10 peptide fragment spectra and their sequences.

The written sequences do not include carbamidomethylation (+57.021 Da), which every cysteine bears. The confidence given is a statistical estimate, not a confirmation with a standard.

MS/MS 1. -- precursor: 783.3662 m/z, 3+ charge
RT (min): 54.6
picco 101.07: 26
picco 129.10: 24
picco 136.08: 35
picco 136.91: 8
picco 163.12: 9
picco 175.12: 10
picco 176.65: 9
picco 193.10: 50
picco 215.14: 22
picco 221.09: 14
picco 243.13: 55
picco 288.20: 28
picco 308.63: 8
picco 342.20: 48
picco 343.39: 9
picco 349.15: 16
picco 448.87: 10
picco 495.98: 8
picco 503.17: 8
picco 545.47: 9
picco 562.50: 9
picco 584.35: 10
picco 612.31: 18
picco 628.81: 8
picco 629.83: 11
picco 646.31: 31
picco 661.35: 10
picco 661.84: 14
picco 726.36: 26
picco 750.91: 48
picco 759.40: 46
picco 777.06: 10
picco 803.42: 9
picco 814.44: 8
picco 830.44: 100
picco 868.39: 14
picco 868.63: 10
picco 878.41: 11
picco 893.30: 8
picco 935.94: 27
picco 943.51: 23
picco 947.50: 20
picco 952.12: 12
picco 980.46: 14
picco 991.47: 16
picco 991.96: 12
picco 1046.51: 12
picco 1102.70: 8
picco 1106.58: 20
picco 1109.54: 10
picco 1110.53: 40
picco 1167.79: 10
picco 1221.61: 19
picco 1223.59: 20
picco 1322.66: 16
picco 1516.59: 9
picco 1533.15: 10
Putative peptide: GYQQDAYDGKDYIALNEDLR with an M+1 precursor - 90%
Modified residues: none
Molecular formula: C102H151N27O37
Calculated monoisotopic mass: 2346.0764 Da
Neutral mass: 2347.077 Da (M+1 peak)
Assigned peaks: {"y7": 830.44, "a2": 193.10, "y6": 759.40, "imm(Y)": 136.08, "y5": 646.31, "y2": 288.20, "y16^2": 935.94, "imm(Q)": 101.07, "y8": 943.51, "y9": 1106.58, "y10": 1221.61, "y17-NH3^2": 991.47, "b3": 349.15, "b2": 221.09, "y1": 175.12}

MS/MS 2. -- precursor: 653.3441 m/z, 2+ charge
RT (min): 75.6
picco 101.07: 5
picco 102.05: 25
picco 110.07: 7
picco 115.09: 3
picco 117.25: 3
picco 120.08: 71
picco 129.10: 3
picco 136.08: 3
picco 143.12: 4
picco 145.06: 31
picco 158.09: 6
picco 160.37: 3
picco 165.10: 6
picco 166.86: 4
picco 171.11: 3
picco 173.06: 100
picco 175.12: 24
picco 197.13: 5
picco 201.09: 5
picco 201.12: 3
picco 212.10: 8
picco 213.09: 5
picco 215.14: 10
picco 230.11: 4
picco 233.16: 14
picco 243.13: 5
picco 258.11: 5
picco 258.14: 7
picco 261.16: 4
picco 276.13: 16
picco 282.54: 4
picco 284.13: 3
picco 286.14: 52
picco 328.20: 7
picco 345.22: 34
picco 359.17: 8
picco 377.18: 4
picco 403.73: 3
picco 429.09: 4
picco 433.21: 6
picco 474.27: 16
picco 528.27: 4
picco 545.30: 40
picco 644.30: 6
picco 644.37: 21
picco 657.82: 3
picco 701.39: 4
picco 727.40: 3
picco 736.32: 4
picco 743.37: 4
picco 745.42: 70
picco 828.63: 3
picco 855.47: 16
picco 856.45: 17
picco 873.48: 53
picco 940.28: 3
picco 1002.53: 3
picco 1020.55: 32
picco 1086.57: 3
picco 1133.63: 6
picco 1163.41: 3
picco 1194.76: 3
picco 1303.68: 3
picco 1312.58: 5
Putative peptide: [Carbamyl]-ELFQTVAEGLR - 99%
Modified residues: carbamylation on the N-terminus
Molecular formula: C57H92N16O19
Calculated monoisotopic mass: 1304.6725 Da
Error: +0.9 ppm
Neutral mass: 1304.674 Da
Assigned peaks: {"b1": 173.06, "imm(F)": 120.08, "y7": 745.42, "y8": 873.48, "b2": 286.14, "y5": 545.30, "y3": 345.22, "y9": 1020.55, "a1": 145.06, "imm(E)": 102.05, "y1": 175.12, "y6": 644.37, "y8-NH3": 856.45, "y8-H2O": 855.47, "y4": 474.27, "internal-FQ": 276.13, "internal-LF-CO": 233.16, "internal-QT-H2O": 212.10, "internal-FQT-H2O": 359.17, "y3-NH3": 328.20, "a2": 258.14, "b5-H2O": 644.30, "y1-NH3": 158.09, "b3": 433.21, "y10": 1133.63, "imm(Q)": 101.07, "internal-AE": 201.09, "internal-AEG": 258.11, "b6-H2O": 743.37, "internal-VA-CO": 143.12, "internal-LF": 261.16, "internal-FQT": 377.18, "y5-NH3": 528.27, "internal-QT": 230.11, "y9-H2O": 1002.53, "internal-VA": 171.11, "internal-TV": 201.12, "y7-H2O": 727.40}

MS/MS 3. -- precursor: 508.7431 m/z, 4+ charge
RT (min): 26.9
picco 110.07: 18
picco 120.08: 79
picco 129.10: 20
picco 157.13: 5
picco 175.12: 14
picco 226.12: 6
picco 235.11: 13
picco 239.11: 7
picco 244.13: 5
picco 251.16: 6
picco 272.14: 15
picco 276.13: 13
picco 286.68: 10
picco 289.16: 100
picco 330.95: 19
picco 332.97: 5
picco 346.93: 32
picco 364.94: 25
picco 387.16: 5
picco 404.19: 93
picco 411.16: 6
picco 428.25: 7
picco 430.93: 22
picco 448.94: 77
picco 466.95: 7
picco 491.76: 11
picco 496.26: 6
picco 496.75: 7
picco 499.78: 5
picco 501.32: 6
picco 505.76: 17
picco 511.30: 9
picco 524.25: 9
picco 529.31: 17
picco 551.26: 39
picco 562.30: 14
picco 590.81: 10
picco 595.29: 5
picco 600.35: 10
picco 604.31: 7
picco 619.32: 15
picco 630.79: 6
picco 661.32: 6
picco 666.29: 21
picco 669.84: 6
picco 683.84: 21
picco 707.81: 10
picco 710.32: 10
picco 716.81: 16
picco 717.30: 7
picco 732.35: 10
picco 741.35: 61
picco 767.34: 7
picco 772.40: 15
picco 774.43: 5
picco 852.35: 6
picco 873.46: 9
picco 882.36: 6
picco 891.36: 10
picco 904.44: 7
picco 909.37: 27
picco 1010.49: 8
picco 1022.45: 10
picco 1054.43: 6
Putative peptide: EVKATAGDTHLGGEDFDNR - 99%
Modified residues: none
Molecular formula: C84H130N26O33
Calculated monoisotopic mass: 2030.9294 Da
Error: +6.8 ppm
Neutral mass: 2030.943 Da
Assigned peaks: {"y2": 289.16, "y3": 404.19, "imm(F)": 120.08, "b15^2": 741.35, "y4": 551.26, "y8": 909.37, "b14^2": 683.84, "y5": 666.29, "imm(H)": 110.07, "b10^2": 505.76, "y13^2": 716.81, "b8": 772.40, "b13^2": 619.32, "y2-NH3": 272.14, "b11^2": 562.30, "y1": 175.12, "y4^2": 276.13, "b15-H2O^2": 732.35, "y8-H2O": 891.36, "b12^2": 590.81, "b6": 600.35, "y13-H2O^2": 707.81, "y9": 1022.45, "b5-H2O": 511.30, "b10": 1010.49, "b4": 428.25, "b10-H2O^2": 496.75, "internal-TH": 239.11, "internal-ATA-H2O": 226.12, "internal-GDTH": 411.16, "y7": 852.35, "y11^2": 630.79, "internal-ATA": 244.13, "y3-NH3": 387.16}

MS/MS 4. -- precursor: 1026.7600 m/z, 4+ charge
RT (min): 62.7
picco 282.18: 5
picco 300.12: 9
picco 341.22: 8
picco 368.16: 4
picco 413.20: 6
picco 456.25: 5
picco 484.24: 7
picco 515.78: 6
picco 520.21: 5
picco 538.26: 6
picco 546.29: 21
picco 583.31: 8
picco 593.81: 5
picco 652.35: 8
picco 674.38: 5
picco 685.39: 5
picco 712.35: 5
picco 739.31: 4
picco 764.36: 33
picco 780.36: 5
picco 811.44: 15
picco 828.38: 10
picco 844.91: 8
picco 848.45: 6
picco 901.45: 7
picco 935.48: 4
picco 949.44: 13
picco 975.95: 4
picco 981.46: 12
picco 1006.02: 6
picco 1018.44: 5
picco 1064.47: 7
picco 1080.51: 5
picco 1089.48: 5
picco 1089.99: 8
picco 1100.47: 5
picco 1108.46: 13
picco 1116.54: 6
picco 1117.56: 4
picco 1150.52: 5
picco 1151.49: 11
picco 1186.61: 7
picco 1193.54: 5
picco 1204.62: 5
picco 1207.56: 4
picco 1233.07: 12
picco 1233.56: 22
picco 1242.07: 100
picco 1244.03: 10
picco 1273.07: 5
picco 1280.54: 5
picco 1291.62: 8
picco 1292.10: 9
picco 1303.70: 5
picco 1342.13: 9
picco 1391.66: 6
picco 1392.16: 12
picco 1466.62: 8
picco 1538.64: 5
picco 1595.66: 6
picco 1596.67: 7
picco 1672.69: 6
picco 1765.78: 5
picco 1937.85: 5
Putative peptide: VLQSSGLYSLSSVVTVPSSNFGTQTYTCNVDHKPSNTK with an M+1 precursor - 90%
Modified residues: only the fixed ones
Molecular formula: C177H280N48O62S
Calculated monoisotopic mass: 4101.9953 Da
Neutral mass: 4103.011 Da (M+1 peak)
Assigned peaks: {"y22^2": 1242.07, "y22-NH3^2": 1233.56, "y5": 546.29, "y7": 811.44, "y22-H2O^2": 1233.07, "y25^2 13C": 1392.16, "y22^3": 828.38, "y24^2": 1342.13, "b3": 341.22, "y25^2": 1391.66, "b8": 848.45, "b12-H2O": 1204.62, "b13-H2O": 1303.70, "y6": 674.38, "b7": 685.39, "y21^2": 1193.54, "y17^2": 975.95, "b9": 935.48}

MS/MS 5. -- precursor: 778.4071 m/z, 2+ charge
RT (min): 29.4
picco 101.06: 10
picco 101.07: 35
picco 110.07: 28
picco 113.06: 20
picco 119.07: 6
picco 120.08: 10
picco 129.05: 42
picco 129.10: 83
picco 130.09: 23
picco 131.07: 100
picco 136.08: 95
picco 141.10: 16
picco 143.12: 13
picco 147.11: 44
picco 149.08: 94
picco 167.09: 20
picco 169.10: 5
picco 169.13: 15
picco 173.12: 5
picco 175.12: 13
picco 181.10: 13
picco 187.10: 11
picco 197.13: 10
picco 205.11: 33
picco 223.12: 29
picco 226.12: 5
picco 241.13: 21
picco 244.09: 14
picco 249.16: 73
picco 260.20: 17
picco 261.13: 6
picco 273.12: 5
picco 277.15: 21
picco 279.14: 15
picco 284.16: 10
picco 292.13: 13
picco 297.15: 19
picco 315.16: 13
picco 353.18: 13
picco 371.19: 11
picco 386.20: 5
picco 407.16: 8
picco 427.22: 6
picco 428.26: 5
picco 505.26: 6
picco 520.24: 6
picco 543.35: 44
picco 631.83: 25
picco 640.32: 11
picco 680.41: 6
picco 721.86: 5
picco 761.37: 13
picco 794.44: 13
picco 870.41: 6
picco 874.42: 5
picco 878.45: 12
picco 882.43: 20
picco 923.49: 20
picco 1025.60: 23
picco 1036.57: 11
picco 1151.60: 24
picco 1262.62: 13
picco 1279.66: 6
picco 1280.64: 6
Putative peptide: IYQDLENHPSVLK - 99%
Modified residues: none
Molecular formula: C70H110N18O22
Calculated monoisotopic mass: 1554.8042 Da
Error: -2.9 ppm
Neutral mass: 1554.800 Da
Assigned peaks: {"imm(Y)": 136.08, "y1-H2O": 129.10, "a2": 249.16, "y5": 543.35, "y1": 147.11, "imm(Q)": 101.07, "imm(H)": 110.07, "y11-NH3^2": 631.83, "y10": 1151.60, "y1-NH3": 130.09, "b2": 277.15, "y8": 923.49, "y2": 260.20, "y11-NH3": 1262.62, "y7": 794.44, "y9": 1036.57, "y11^2": 640.32, "internal-PSV": 284.16, "internal-YQD": 407.16, "y11": 1279.66, "y6": 680.41, "b4": 520.24, "y12^2": 721.86}

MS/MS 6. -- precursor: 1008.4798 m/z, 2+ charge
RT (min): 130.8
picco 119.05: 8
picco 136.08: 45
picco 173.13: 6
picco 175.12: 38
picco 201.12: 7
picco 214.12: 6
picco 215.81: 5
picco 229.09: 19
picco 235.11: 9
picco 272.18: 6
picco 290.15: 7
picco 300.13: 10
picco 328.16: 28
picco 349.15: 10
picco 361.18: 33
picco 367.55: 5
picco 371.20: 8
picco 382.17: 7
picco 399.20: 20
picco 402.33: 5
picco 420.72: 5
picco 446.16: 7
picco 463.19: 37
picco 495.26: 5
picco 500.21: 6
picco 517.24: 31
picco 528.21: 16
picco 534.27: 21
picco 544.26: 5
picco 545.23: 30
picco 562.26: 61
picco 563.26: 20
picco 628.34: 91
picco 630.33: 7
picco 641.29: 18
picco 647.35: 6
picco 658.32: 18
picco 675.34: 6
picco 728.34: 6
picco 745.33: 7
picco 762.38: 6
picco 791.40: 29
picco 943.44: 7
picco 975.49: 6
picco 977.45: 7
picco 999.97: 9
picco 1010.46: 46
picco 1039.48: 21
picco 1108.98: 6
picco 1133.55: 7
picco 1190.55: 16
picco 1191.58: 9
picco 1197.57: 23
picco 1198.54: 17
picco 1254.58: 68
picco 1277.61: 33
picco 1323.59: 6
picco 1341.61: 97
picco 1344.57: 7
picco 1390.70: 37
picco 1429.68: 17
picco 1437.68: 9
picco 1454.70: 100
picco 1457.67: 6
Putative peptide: YANNVLSGGTTM[Oxidation]YPGIADR - 99%
Modified residues: oxidation on M12
Molecular formula: C86H134N24O30S
Calculated monoisotopic mass: 2014.9418 Da
Error: +1.6 ppm
Neutral mass: 2014.945 Da
Assigned peaks: {"y14": 1454.70, "y13": 1341.61, "y6": 628.34, "y12": 1254.58, "b5": 562.26, "imm(Y)": 136.08, "y1": 175.12, "b4": 463.19, "y14-CH4SO": 1390.70, "y13-CH4SO": 1277.61, "y3": 361.18, "b5-NH3": 545.23, "y7": 791.40, "internal-NNV": 328.16, "y11": 1197.57, "a5": 534.27, "y9": 1039.48, "internal-ANNV": 399.20, "internal-NN": 229.09, "b6-NH3": 658.32, "internal-ANN": 300.13, "b3": 349.15, "b2": 235.11, "y14-NH3": 1437.68, "p-NH3^2": 999.97, "internal-LS": 201.12, "y2": 290.15, "b4-NH3": 446.16, "y9-CH4SO": 975.49, "b7": 762.38, "internal-LS-CO": 173.13, "y13-H2O": 1323.59, "b6": 675.34, "internal-NV": 214.12, "a6": 647.35}

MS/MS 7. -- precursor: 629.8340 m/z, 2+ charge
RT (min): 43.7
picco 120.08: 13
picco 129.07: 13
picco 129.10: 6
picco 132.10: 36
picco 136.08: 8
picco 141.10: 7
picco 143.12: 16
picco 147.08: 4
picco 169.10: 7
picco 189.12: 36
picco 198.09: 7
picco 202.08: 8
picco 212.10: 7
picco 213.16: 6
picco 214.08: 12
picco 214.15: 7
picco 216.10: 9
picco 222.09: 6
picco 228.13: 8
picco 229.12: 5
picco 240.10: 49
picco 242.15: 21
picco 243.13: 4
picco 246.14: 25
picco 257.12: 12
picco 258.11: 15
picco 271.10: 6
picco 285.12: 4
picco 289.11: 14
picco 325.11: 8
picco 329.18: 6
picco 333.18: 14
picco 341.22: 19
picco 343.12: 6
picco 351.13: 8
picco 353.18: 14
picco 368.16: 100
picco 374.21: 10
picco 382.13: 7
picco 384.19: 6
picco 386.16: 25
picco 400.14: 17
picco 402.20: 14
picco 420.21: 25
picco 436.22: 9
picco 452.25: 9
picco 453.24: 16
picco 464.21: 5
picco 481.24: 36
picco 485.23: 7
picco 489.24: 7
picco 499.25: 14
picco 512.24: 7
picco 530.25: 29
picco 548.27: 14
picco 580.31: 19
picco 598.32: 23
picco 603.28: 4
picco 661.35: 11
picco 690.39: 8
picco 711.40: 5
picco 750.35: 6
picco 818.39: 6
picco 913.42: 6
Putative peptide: EQQIVIQSSGGL - 99%
Modified residues: none
Molecular formula: C53H91N15O20
Calculated monoisotopic mass: 1257.6565 Da
Error: -2.4 ppm
Neutral mass: 1257.653 Da
Assigned peaks: {"b3-H2O": 368.16, "b2-H2O": 240.10, "y1": 132.10, "y2": 189.12, "b4-H2O": 481.24, "y6-H2O": 530.25, "b3": 386.16, "y3": 246.14, "y5": 420.21, "b5": 598.32, "internal-QI": 242.15, "internal-QIV": 341.22, "b5-H2O": 580.31, "b2": 258.11, "y4": 333.18, "b4": 499.25, "y6": 548.27, "internal-SSGG": 289.11, "y5-H2O": 402.20, "internal-QQ": 257.12, "y7": 661.35, "internal-QS": 216.10, "y3-H2O": 228.13, "internal-SGG": 202.08, "internal-QI-CO": 214.15, "internal-QS-H2O": 198.09, "internal-IQS": 329.18, "internal-IV": 213.16, "b6": 711.40}

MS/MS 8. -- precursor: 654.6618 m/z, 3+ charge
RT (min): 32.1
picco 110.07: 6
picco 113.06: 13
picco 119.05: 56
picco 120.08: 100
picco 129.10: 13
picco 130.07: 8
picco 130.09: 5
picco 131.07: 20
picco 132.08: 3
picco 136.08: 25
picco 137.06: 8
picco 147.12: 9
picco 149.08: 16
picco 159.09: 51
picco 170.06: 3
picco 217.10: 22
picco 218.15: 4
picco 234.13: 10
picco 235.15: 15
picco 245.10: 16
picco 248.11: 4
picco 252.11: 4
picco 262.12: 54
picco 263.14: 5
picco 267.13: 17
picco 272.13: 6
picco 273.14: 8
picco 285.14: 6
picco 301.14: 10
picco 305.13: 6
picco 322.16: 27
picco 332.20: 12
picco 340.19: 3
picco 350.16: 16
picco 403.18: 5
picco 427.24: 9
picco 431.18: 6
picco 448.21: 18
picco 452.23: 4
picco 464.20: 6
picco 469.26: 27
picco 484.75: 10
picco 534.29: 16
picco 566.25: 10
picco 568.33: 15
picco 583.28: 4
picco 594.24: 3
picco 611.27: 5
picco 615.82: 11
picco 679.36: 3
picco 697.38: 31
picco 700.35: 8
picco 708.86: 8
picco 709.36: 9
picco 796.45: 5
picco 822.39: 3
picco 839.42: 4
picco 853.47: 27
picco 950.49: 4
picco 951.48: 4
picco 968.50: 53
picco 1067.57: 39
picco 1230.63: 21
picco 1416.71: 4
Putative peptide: [Carbamyl]-VQFKWYVDGVEVHNAK - 99%
Modified residues: carbamylation on the N-terminus
Molecular formula: C91H132N24O25
Calculated monoisotopic mass: 1960.9795 Da
Error: -8.1 ppm
Neutral mass: 1960.964 Da
Assigned peaks: {"imm(F)": 120.08, "y9": 968.50, "imm(W)": 159.09, "y10": 1067.57, "y6": 697.38, "internal-WY-CO": 322.16, "y8": 853.47, "y4": 469.26, "imm(Y)": 136.08, "y11": 1230.63, "internal-WY": 350.16, "y10^2": 534.29, "y5": 568.33, "internal-YV-CO": 235.15, "y1-H2O": 129.10, "y3": 332.20, "y11^2": 615.82, "y9^2": 484.75, "y12^2 13C": 709.36, "y1": 147.12, "y8^2": 427.24, "y12^2": 708.86, "y12-NH3^2": 700.35, "internal-VDG": 272.13, "imm(H)": 110.07, "y7": 796.45, "internal-YV": 263.14, "y1-NH3": 130.09, "y12": 1416.71, "y2": 218.15, "y4-NH3": 452.23, "y9-NH3": 951.48, "internal-HN": 252.11, "y9-H2O": 950.49, "y6-H2O": 679.36, "y6-H2O^2": 340.19}

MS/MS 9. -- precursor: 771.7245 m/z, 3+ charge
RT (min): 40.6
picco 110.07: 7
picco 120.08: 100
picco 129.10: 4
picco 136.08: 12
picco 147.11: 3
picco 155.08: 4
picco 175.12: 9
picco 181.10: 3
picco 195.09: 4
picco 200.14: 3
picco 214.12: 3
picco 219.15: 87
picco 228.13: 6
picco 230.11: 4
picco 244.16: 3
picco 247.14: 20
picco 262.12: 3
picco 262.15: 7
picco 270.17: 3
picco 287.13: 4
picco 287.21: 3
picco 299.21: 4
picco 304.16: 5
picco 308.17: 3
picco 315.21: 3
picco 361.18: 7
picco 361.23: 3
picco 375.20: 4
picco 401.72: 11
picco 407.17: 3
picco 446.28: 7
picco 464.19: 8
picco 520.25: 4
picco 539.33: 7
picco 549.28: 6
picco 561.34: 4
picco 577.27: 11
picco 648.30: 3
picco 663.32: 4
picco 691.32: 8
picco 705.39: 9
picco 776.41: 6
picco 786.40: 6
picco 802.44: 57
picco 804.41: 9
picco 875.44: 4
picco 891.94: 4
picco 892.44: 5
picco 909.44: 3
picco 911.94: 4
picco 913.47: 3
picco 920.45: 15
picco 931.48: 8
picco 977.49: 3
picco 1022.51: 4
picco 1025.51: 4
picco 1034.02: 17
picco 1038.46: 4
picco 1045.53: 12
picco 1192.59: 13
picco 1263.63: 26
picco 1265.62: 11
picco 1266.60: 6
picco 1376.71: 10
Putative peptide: FVGGIGPDGHIAFNEPGSSLVSR - 99%
Modified residues: none
Molecular formula: C103H157N29O32
Calculated monoisotopic mass: 2312.1549 Da
Error: -1.4 ppm
Neutral mass: 2312.152 Da
Assigned peaks: {"imm(F)": 120.08, "a2": 219.15, "y8": 802.44, "y12": 1263.63, "b2": 247.14, "y21^2": 1034.02, "y11": 1192.59, "y10": 1045.53, "y8^2": 401.72, "y13": 1376.71, "y7": 705.39, "y1": 175.12, "y9": 931.48, "imm(H)": 110.07, "y2": 262.15, "b4": 361.18, "internal-GGI": 228.13, "y17^2 13C": 892.44, "b3": 304.16, "y18-NH3^2": 911.94, "y21-NH3^2": 1025.51, "y5": 561.34, "internal-GH": 195.09, "internal-GP": 155.08, "internal-PDGHI": 520.25, "y17^2": 891.94, "internal-VGG": 214.12, "internal-PDGH": 407.17, "y9-H2O": 913.47, "internal-FN": 262.12, "internal-GHI": 308.17}

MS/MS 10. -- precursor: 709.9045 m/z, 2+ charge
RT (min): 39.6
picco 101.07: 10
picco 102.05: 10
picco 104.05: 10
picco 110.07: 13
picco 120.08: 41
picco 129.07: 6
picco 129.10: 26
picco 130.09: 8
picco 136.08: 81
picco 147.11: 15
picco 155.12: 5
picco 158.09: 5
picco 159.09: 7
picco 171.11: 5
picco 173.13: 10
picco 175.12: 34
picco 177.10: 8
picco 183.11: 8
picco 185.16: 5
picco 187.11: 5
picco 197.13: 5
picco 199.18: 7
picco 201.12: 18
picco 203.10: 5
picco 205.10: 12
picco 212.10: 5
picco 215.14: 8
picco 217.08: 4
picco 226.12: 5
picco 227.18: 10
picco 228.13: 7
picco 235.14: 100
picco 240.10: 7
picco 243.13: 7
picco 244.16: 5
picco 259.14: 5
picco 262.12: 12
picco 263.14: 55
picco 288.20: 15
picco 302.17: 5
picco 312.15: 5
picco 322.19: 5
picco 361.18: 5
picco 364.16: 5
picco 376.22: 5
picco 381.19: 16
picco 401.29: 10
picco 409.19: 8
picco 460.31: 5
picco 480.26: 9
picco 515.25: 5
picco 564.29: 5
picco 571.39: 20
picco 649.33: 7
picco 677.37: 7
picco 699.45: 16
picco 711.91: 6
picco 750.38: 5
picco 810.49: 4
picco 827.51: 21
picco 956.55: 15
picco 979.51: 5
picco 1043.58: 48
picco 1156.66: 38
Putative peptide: YVLSEQQGLLLR - 99%
Modified residues: none
Molecular formula: C64H107N17O19
Calculated monoisotopic mass: 1417.7929 Da
Error: +1.1 ppm
Neutral mass: 1417.794 Da
Assigned peaks: {"a2": 235.14, "imm(Y)": 136.08, "b2": 263.14, "y9": 1043.58, "y10": 1156.66, "y1": 175.12, "y7": 827.51, "y5": 571.39, "internal-LS": 201.12, "y6": 699.45, "y2": 288.20, "y8": 956.55, "imm(Q)": 101.07, "y3": 401.29, "imm(E)": 102.05, "internal-LS-CO": 173.13, "internal-LL": 227.18, "internal-LS-H2O": 183.11, "internal-LL-CO": 199.18, "b3": 376.22, "internal-GL": 171.11, "y1-NH3": 158.09, "internal-SE": 217.08}

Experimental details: This sample is of Homo sapiens origin. Fragmentation used: HCD.